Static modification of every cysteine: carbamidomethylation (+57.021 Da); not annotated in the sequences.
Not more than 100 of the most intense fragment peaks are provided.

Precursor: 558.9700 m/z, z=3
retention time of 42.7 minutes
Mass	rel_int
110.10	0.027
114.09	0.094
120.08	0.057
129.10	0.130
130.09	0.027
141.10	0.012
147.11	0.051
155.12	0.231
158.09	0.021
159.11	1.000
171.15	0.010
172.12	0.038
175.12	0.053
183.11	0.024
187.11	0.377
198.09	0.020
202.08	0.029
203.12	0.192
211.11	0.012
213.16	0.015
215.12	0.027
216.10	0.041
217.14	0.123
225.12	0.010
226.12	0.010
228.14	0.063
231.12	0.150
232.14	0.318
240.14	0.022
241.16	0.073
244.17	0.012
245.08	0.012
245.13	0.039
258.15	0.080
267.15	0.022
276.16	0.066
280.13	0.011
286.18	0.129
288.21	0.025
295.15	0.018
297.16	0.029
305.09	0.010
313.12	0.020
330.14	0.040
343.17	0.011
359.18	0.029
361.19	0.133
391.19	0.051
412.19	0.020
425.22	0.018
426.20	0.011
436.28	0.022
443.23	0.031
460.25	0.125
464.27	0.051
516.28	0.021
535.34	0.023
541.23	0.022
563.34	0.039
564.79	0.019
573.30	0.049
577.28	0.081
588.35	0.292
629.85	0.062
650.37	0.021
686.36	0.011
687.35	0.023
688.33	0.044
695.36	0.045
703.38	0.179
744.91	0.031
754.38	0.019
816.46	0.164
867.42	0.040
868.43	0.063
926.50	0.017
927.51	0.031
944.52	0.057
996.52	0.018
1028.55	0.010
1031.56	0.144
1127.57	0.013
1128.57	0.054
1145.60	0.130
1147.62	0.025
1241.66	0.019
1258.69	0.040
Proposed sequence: SVVMINSQLDKVEGR
Reliability: 99%
Elemental formula: C70H123N21O24S
Bond coverage: 13 of 14
Protein's organism: Homo sapiens
Precursor neutral mass: 1673.888 Da
Explained peaks: y1 = 175.12, y2 = 232.14, y3 = 361.19, y4 = 460.25, y5 = 588.35, y6 = 703.38, y7 = 816.46, y8 = 944.52, y9 = 1031.56, y9++ = 516.28, y10 = 1145.60, y10++ = 573.30, y11 = 1258.69, y11++ = 629.85, y12++ = 695.36, y13++ = 744.91, b2 = 187.11, b3 = 286.18, y1-NH3 = 158.09, y2-NH3 = 215.12, y3-H2O = 343.17, y4-NH3 = 443.23, y10-NH3 = 1128.57, y10-NH3++ = 564.79, y11-NH3 = 1241.66, y12-H2O++ = 686.36, a2 = 159.11, internal SQ-H2O = 198.09, internal NS = 202.08, internal VM-CO = 203.12, internal SQ = 216.10, internal MI-CO = 217.14, internal IN = 228.14, internal VM = 231.12, internal MI = 245.13, internal NSQ = 330.14, internal MIN = 359.18

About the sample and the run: The sample was sourced from Homo sapiens. Ion dissociation was performed by HCD.